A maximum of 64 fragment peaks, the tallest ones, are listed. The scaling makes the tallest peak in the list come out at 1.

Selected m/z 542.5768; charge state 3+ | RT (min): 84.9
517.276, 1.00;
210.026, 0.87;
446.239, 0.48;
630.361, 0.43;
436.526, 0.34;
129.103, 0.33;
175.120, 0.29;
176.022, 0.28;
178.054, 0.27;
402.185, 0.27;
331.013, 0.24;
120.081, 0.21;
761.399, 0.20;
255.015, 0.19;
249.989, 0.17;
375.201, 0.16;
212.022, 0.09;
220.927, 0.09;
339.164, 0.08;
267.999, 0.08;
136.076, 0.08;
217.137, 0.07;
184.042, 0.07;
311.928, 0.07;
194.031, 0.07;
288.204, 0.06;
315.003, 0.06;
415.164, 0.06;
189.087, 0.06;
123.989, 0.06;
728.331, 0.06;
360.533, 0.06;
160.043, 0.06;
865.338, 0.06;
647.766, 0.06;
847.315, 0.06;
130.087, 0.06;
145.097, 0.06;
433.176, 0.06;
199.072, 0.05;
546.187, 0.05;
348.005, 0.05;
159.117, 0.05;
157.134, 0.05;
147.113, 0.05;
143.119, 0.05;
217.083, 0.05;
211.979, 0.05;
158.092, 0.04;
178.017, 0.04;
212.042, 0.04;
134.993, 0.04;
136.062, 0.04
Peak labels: 158.092 -> y1-NH3, 175.120 -> y1, 375.201 -> y3, 415.164 -> b4-H2O, 433.176 -> b4, 446.239 -> y4, 517.276 -> y5, 630.361 -> y6, 761.399 -> y7, 847.315 -> b8-H2O
Proposed peptide: ETAMSESEMIAAAER
Estimated confidence: confident, 99%
Modified residues: none | Mass error: +0.8 ppm | Matched intensity: 35% | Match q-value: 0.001 | Order not fixed by the main ion series: E1-M4, S5-E8, A13-E14

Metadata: Protein digestion was performed with trypsin. Instrument: Q Exactive.